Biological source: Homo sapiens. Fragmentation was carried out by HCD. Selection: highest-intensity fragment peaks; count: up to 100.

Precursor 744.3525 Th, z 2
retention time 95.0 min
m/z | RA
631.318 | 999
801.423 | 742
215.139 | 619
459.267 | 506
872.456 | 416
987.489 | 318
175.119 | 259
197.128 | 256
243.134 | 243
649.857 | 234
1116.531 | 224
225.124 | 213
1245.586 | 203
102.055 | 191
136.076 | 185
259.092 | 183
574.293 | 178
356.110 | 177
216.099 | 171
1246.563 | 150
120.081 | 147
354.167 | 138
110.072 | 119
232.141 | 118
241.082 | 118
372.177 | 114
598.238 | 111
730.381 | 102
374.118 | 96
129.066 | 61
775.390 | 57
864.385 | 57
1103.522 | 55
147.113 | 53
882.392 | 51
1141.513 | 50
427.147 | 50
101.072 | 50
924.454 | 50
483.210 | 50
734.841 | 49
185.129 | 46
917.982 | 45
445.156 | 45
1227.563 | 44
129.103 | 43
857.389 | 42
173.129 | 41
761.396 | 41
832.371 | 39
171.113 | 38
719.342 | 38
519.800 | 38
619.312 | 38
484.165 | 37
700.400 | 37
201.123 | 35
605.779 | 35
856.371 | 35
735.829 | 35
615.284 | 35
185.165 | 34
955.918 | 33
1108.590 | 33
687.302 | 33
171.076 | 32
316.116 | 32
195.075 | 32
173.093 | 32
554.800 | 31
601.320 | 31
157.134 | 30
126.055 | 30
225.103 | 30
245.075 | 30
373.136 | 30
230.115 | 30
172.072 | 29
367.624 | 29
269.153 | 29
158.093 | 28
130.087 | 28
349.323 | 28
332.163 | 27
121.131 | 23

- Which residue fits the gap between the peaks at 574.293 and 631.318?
  Here the gap is 57.025, a match for glycine (G) with its residue mass of 57.021.

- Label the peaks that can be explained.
  m/z 175.119: y1 +R
m/z 232.141: y2 +G
m/z 459.267: y5 +GGL
m/z 574.293: y6 +N(+0.98)
m/z 631.318: y7 +G
m/z 801.423: y9 +GL
m/z 872.456: y10 +A
m/z 987.489: y11 +D
m/z 1116.531: y12 +E
m/z 243.134: b2 +EI
m/z 372.177: b3 +E
m/z 857.389: b8
m/z 158.093: y1-NH3
m/z 1227.563: y13-H2O
m/z 225.124: b2-H2O
m/z 354.167: b3-H2O
m/z 483.210: b4-H2O
m/z 598.238: b5-H2O
m/z 102.055: a1
m/z 215.139: a2
m/z 101.072: internal AG-CO
m/z 129.066: internal AG
m/z 171.113: internal GL
m/z 241.082: internal EE-H2O
m/z 245.075: internal ED
m/z 259.092: internal EE
m/z 316.116: internal EDA
m/z 356.110: internal EED-H2O
m/z 373.136: internal EDAG
m/z 374.118: internal EED
m/z 445.156: internal EEDA

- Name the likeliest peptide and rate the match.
  EIEEDAGLGN(+0.98)GGLGR
Assignment confidence: 0.99